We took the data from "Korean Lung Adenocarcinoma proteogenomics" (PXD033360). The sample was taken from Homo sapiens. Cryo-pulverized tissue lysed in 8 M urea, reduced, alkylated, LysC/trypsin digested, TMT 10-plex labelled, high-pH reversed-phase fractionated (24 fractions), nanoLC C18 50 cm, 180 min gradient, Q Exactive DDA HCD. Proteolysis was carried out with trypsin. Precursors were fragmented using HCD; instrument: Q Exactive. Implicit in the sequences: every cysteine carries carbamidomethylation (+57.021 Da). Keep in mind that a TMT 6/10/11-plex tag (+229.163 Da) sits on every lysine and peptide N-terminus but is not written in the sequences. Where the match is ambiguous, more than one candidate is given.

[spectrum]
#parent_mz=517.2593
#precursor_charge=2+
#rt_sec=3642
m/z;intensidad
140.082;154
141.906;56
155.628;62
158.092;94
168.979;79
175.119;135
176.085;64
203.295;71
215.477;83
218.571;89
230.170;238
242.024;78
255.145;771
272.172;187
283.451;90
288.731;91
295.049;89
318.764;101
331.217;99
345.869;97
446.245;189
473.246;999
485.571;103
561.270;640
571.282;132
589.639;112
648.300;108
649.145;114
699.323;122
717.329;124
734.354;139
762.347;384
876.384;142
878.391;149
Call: TDDSNPR (prob. 99%)
Mods: only the fixed ones
Chemical formula: C38[13C]4H69N12[15N]O17
Error: +0.1 ppm
Share of listed intensity explained: 64%
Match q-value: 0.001
Organism: Homo sapiens
Residues whose order the peaks leave open: none
Ion assignments: y1-17 158.092; y1 175.119; tag ion 230.170; y2-17 255.145; y2 272.172; b1 331.217; b2 446.245; y4 473.246; b3 561.270; b4 648.300; a5 734.354; b5 762.347